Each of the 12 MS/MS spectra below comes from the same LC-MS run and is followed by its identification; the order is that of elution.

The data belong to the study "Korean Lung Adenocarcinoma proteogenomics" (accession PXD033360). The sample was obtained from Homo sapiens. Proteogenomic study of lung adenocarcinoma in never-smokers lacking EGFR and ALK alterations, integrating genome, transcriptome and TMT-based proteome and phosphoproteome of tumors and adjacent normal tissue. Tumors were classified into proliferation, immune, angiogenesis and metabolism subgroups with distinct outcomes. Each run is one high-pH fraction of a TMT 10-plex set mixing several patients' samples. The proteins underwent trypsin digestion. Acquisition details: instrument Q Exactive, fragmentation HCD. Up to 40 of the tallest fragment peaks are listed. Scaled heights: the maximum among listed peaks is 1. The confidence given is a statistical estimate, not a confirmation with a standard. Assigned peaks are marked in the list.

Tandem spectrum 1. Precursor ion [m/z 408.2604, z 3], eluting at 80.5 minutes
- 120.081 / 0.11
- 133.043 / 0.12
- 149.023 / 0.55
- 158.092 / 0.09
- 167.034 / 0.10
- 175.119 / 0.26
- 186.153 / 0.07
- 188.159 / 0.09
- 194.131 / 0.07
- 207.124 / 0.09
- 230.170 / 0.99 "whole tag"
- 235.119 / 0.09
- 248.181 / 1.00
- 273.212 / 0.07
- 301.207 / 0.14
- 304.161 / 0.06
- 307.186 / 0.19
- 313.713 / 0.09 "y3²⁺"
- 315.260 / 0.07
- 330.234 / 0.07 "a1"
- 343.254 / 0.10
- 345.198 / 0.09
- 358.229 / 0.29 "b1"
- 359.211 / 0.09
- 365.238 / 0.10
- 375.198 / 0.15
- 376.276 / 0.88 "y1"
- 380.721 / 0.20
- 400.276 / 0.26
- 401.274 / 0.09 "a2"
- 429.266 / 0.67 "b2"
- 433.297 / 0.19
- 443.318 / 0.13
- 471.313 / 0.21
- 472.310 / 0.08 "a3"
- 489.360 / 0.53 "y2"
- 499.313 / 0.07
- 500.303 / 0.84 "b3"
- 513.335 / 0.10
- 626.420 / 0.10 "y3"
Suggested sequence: (+229.16)-QAAPHLK(+229.16)
Confidence: 0.99
Other contenders: none found
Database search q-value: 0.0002

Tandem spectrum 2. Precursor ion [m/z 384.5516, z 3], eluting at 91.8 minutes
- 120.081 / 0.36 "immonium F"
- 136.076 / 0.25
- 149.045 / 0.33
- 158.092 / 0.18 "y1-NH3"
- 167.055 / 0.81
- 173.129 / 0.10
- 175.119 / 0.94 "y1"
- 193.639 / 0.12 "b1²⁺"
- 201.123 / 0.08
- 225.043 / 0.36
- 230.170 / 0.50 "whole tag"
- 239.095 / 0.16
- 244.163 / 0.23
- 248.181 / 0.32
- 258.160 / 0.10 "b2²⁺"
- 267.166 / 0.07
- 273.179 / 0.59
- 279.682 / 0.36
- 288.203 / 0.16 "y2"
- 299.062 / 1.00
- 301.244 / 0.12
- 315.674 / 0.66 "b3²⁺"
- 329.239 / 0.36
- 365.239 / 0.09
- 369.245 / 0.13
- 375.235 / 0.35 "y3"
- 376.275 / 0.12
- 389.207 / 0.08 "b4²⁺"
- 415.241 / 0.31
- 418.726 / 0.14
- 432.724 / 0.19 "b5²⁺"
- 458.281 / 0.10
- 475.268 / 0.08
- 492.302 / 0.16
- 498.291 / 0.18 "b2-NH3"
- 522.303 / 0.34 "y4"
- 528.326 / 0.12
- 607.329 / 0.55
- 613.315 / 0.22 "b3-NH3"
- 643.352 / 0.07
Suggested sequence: (+229.16)-REDFSLR
Confidence: 0.99
Other contenders: none found
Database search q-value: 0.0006

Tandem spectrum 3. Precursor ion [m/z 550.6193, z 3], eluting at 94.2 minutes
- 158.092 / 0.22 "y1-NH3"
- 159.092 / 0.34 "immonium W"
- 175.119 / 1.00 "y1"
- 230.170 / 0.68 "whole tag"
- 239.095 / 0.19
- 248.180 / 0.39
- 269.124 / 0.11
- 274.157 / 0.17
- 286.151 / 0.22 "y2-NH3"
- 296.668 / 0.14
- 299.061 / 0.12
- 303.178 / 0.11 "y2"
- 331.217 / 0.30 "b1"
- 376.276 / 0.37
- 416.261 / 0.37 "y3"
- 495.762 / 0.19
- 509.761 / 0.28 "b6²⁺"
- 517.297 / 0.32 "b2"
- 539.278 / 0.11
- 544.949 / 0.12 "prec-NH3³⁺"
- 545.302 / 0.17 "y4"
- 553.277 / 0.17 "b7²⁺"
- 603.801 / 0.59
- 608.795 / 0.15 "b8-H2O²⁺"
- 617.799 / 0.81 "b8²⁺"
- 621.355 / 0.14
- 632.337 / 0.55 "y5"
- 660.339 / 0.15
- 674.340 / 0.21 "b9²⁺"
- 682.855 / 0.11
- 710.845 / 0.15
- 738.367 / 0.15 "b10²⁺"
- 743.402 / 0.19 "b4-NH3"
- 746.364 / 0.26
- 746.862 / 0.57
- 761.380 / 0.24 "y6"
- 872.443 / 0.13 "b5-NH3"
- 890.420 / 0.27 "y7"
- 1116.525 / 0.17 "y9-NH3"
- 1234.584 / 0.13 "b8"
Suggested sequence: (+229.16)-TWSREESELQR
Confidence: 0.99
Other contenders: none found
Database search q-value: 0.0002

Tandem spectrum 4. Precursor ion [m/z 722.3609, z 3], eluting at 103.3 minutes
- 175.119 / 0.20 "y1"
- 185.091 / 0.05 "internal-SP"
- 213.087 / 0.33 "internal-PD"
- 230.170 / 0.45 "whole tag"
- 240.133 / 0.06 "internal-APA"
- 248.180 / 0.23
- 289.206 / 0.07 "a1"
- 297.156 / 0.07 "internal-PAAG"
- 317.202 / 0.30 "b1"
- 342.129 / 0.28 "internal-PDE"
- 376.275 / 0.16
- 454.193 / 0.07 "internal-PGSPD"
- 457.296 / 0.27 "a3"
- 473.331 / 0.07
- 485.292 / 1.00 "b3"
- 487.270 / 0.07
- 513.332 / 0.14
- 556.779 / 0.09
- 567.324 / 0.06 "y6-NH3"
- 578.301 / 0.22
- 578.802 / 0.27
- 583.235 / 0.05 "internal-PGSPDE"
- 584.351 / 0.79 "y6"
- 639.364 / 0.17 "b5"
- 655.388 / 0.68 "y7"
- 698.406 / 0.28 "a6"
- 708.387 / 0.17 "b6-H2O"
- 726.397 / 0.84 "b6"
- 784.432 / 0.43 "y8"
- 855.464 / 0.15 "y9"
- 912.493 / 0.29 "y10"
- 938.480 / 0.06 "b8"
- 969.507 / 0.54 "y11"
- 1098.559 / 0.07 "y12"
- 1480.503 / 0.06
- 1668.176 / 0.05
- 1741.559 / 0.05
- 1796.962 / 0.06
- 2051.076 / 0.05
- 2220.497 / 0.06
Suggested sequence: (+229.16)-SPAPGSPDEEGGAEAPAAGIR
Confidence: 0.99
Other contenders: none found
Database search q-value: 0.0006

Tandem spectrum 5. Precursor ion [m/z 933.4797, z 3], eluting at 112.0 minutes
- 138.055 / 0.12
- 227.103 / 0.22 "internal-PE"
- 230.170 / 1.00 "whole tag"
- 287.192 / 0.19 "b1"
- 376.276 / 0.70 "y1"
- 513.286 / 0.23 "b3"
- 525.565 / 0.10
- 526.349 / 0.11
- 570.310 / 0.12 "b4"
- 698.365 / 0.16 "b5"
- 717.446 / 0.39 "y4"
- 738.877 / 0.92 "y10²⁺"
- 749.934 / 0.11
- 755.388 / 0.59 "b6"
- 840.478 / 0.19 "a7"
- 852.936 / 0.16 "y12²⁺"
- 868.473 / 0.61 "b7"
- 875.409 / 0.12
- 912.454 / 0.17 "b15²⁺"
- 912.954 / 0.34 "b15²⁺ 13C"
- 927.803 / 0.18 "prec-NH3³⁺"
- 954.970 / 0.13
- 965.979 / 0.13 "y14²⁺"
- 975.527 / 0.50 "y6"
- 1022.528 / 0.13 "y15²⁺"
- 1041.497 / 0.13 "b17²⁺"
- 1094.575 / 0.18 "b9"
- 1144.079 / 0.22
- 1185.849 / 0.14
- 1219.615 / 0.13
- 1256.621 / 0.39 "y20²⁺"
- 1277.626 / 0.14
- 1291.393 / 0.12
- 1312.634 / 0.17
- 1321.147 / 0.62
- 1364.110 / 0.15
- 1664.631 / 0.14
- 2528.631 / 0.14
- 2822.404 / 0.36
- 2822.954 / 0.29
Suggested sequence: (+229.16)-GPEGQGLPEVETREDEEQNVK(+229.16)
Confidence: 0.99
Other contenders: none found
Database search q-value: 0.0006

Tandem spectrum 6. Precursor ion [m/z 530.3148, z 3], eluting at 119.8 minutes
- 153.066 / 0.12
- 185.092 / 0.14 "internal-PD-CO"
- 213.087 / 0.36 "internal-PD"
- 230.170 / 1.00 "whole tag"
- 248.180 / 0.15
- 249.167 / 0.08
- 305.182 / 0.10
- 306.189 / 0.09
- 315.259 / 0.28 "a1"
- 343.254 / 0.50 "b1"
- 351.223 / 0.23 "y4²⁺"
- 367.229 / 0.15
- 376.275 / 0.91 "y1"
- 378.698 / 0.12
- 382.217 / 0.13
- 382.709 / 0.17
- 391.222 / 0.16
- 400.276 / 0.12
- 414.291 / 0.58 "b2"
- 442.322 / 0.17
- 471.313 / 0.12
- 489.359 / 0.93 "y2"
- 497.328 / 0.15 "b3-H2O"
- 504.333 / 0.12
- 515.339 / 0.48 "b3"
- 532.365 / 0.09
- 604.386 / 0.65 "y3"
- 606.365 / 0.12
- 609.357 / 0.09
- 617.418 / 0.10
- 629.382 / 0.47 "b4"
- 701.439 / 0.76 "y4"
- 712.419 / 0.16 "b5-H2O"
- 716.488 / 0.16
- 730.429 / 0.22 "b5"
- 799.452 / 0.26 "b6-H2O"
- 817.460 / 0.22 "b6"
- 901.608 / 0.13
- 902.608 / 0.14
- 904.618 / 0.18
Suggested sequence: (+229.16)-LATNTSAPDLK(+229.16)
Confidence: 0.99
Other contenders: none found
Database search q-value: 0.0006

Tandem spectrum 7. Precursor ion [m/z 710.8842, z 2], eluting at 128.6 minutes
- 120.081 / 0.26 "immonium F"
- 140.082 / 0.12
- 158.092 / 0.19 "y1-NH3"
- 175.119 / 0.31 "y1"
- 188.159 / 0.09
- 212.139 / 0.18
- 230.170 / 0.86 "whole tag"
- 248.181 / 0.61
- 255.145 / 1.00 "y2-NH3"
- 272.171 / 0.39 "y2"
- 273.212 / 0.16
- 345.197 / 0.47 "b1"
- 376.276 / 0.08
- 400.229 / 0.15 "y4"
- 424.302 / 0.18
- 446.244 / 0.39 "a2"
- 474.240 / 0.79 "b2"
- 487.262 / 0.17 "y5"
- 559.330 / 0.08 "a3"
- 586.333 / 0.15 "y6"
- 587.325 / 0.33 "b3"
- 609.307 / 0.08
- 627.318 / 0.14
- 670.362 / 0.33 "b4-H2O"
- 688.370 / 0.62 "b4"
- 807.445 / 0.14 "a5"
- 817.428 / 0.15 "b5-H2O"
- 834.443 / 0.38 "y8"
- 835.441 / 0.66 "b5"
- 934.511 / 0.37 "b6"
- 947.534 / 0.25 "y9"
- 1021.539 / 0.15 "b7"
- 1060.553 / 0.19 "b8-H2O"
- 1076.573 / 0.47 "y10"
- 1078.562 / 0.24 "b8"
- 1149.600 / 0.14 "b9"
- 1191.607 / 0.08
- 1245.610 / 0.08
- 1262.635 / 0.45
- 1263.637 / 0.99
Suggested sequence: (+229.16)-DEITFVSGAPR
Confidence: 0.99
Other contenders: none found
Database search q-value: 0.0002

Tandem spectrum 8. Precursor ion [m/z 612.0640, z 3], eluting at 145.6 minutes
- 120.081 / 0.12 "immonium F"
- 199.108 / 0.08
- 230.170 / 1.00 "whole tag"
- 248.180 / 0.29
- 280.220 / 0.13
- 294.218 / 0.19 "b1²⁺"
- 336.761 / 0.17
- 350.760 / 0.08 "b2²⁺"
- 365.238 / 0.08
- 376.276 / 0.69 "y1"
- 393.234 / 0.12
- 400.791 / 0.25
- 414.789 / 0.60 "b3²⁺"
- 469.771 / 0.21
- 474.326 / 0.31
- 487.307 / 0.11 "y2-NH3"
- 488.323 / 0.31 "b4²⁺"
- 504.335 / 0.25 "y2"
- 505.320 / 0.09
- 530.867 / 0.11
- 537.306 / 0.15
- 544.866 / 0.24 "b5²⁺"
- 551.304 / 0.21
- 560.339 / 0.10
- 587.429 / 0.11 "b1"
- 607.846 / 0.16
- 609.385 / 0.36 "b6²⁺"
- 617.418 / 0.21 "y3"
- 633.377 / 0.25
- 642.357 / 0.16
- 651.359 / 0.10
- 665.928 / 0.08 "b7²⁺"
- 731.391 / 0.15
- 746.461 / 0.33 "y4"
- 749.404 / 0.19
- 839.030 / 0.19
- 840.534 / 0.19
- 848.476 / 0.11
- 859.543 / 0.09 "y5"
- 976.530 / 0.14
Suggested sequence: (+229.16)-K(+229.16)LQFLELQK(+229.16)
Confidence: 0.99
Other contenders: none found
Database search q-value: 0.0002

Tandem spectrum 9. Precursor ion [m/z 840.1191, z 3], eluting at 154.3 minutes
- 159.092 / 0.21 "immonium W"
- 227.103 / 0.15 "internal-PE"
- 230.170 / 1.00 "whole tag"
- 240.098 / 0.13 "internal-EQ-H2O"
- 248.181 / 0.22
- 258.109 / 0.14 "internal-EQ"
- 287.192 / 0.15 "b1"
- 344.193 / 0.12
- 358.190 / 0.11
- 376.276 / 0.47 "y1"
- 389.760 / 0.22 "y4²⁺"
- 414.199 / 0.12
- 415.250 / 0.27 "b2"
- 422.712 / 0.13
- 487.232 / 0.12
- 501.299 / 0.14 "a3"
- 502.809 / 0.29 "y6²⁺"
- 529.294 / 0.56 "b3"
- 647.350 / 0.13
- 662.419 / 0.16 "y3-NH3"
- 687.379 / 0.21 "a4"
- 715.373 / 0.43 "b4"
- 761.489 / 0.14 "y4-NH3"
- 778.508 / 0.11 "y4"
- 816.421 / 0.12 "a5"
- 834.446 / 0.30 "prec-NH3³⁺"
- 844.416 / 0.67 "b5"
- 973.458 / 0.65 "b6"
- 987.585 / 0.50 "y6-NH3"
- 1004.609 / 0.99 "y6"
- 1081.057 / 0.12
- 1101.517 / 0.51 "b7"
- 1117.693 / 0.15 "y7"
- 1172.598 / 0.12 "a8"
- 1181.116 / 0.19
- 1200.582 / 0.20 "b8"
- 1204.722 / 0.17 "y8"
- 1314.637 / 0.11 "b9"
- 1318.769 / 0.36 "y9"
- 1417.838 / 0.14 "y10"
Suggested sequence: (+229.16)-GQNWEEQVNSLPEVFRK(+229.16)
Confidence: 0.99
Other contenders: none found
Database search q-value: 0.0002

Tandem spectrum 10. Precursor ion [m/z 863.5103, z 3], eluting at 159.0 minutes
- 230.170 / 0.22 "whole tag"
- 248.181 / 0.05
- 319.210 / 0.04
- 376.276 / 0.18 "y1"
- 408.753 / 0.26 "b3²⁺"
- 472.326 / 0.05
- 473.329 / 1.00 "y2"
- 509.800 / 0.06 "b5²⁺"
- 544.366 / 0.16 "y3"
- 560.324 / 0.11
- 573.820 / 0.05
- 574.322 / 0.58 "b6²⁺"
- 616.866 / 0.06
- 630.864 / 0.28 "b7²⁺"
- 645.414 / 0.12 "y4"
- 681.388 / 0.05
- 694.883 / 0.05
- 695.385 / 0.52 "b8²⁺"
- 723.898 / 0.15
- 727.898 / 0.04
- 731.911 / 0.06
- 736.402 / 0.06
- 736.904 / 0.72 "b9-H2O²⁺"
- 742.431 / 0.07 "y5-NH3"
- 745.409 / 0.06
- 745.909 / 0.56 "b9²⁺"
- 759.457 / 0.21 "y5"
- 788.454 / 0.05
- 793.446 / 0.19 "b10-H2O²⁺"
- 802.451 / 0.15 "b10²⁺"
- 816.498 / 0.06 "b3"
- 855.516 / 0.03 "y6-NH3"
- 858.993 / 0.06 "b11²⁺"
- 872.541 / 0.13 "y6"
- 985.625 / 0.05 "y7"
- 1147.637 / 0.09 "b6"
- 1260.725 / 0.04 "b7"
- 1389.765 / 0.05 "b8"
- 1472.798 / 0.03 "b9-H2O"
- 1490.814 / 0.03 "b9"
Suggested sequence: (+229.16)-K(+229.16)NDTTEIETLLLNTAPK(+229.16)
Confidence: 0.99
Other contenders: none found
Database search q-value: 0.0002

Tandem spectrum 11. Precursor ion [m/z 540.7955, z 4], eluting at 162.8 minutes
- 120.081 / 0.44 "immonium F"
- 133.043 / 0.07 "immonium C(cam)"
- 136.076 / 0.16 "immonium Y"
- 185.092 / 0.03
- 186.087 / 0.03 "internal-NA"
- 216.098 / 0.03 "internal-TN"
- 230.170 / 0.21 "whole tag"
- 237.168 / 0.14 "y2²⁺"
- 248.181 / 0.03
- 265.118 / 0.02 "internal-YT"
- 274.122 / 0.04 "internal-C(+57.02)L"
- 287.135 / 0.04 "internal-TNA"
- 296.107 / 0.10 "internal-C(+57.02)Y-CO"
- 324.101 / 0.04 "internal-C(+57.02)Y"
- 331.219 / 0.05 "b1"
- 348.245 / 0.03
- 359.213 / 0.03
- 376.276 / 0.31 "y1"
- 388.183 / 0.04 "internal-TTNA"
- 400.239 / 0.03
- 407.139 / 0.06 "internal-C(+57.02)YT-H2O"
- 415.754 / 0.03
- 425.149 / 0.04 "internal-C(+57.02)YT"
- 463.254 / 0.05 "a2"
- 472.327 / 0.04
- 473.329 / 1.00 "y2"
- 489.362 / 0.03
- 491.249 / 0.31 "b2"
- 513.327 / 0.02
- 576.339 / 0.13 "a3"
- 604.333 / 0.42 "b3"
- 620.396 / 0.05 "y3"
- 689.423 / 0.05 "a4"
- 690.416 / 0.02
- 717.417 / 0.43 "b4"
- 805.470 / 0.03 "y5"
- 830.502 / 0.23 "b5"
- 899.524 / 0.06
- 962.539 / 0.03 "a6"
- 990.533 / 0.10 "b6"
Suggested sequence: (+229.16)-TC(+57.02)LLIC(+57.02)YTTNAFPK(+229.16)
Confidence: 0.99
Other contenders: none found
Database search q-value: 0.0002

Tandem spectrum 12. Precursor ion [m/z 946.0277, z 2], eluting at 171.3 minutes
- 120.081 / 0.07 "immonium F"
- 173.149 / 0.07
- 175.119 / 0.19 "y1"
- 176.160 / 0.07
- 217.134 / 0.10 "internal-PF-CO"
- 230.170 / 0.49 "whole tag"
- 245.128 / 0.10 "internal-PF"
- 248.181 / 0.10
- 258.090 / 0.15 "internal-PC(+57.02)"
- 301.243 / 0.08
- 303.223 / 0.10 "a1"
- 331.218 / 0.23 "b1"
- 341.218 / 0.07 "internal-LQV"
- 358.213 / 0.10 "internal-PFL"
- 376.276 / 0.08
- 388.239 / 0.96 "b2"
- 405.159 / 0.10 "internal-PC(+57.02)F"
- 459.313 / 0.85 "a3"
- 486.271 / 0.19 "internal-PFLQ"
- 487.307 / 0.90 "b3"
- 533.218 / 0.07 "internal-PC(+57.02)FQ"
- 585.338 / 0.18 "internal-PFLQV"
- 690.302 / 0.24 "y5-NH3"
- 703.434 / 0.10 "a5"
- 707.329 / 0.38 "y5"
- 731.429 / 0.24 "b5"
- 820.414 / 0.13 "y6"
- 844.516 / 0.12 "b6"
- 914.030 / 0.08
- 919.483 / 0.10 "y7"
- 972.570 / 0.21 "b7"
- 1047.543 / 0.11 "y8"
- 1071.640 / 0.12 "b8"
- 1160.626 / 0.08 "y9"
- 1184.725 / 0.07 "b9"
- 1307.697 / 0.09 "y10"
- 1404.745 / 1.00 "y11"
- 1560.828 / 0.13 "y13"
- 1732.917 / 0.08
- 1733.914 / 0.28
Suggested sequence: (+229.16)-TGVPFLQVIPC(+57.02)FQR
Confidence: 0.99
Other contenders: none found
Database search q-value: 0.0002